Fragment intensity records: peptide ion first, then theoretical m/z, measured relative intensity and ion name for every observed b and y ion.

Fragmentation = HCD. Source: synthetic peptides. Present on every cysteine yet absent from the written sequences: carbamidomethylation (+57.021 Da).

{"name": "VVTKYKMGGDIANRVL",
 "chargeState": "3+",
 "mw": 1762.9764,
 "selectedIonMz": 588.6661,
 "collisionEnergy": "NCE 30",
 "mzs": [132.1019,199.1441,300.1918,343.2214,387.2714,425.7464,501.3144,540.2813,572.3515,587.3240,591.3501,596.8234,668.8557,685.4355,732.9032,767.4139,783.4271,800.4625,832.9612,857.4839,914.5054,1045.5459,1079.5554,1173.6409,1336.7042],
 "intensities": [0.05,0.27,0.03,0.01,0.02,0.01,0.12,0.09,0.34,0.10,0.02,0.02,0.31,0.14,0.23,0.03,1.00,0.04,0.13,0.06,0.19,0.14,0.02,0.05,0.03],
 "ion": ["y1","b2","b3","y6^2","y3","b7^2","y4","b10^2","y5","y11^2","b5","b11^2","y12^2","y6","y13^2","b14^2","y14^2","y7","y15^2","y8","y9","y10","b10","y11","y12"]}

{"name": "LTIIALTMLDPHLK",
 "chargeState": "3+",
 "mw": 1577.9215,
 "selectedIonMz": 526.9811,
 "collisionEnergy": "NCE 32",
 "mzs": [147.1128,215.1390,247.6579,260.1969,305.1714,328.2231,397.2558,427.2336,441.3072,477.7575,494.3085,512.3442,534.2995,569.8181,609.3355,626.3601,722.4196,853.4600,954.5077,1067.5918,1138.6289,1251.7130],
 "intensities": [0.05,0.37,0.04,0.05,0.01,0.12,0.09,0.02,0.02,0.06,1.00,0.07,0.01,0.02,0.20,0.04,0.31,0.31,0.46,0.17,0.29,0.05],
 "ion": ["y1","b2","y4^2","y2","y5^2","b3","y3","y7^2","b4","y8^2","y4","b5","y9^2","y10^2","y5","y11^2","y6","y7","y8","y9","y10","y11"]}

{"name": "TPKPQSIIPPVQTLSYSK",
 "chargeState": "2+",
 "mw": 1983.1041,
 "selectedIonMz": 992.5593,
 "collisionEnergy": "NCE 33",
 "mzs": [147.1128,199.1077,234.1448,327.2027,397.2082,424.2554,484.2402,552.3140,597.3243,639.3461,694.4008,698.3719,752.4301,826.4305,829.4616,865.5142,893.5091,1022.5517,1119.6045,1158.6881,1232.6885,1345.7726,1432.8046,1657.9159],
 "intensities": [0.02,0.09,0.08,0.23,0.06,0.02,0.08,0.04,0.04,0.03,0.03,0.06,0.10,0.05,0.03,0.36,0.15,0.05,1.00,0.04,0.15,0.02,0.05,0.09],
 "ion": ["y1","b2","y2","b3","y3","b4","y4","b5","y5","b6","b13^2","y6","b7","y7","y15^2","b8","y16^2","y9","y10","b11","y11","y12","y13","y15"]}

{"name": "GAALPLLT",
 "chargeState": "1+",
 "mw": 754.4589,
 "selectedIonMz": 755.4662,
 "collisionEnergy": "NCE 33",
 "mzs": [129.0659,200.1030,233.1496,313.1870,346.2336,410.2398,443.2864,523.3239,556.3705,636.4079],
 "intensities": [0.05,0.65,0.22,0.15,0.03,0.25,1.00,0.41,0.05,0.08],
 "ion": ["b2","b3","y2","b4","y3","b5","y4","b6","y5","b7"]}

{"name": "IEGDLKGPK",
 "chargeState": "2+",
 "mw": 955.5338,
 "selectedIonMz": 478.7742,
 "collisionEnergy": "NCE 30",
 "mzs": [147.1128,243.1339,244.1656,300.1554,301.1870,357.7109,415.1823,422.2322,429.2820,542.3661,657.3930,714.4145,843.4570],
 "intensities": [0.01,0.27,0.02,0.01,0.16,0.06,0.03,0.10,0.04,0.12,0.04,1.00,0.68],
 "ion": ["y1","b2","y2","b3","y3","y7^2","b4","y8^2","y4","y5","y6","y7","y8"]}

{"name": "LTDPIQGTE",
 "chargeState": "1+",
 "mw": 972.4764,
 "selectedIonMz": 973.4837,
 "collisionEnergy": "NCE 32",
 "mzs": [148.0604,249.1081,330.1660,427.2187,434.1881,540.3028,644.3250,668.3614,725.3828,759.3519,826.4305],
 "intensities": [0.16,0.13,0.39,0.59,0.63,0.34,1.00,0.32,0.11,0.11,0.09],
 "ion": ["y1","y2","b3","b4","y4","b5","y6","b6","b7","y7","b8"]}

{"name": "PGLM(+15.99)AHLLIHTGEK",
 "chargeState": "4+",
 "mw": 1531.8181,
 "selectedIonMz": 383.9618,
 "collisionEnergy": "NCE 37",
 "mzs": [147.1128,155.0815,268.1656,276.1554,286.1454,312.1521,333.1768,368.6942,399.2294,415.2010,425.2362,434.2245,486.2381,524.3009,571.2834,623.2970,684.3675,736.3810,797.4516,849.4651,910.5356],
 "intensities": [0.86,0.53,0.30,0.15,0.12,0.60,0.65,0.31,0.05,0.27,0.11,1.00,0.13,0.15,0.56,0.64,0.25,0.18,0.27,0.14,0.16],
 "ion": ["y1","b2","b3","y2","y5^2","b6^2","y3","b7^2","y7^2","b4","b8^2","y4","b5","y9^2","y5","b6","y6","b7","y7","b8","y8"]}

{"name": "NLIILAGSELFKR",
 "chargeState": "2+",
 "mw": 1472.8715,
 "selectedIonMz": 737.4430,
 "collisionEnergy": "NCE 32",
 "mzs": [175.1190,228.1343,303.2139,341.2183,450.2823,454.3024,510.7955,563.3664,567.3375,623.8795,638.4236,680.4216,692.4090,779.4410,836.4625,907.4996,1020.5837,1133.6677,1246.7518],
 "intensities": [0.13,0.77,0.03,1.00,0.03,0.28,0.08,0.06,0.05,0.11,0.02,0.02,0.03,0.08,0.64,0.77,0.78,0.78,0.21],
 "ion": ["y1","b2","y2","b3","y3","b4","y9^2","y4","y10^2","y11^2","b6","y12^2","y5","y6","y7","y8","y9","y10","y11"]}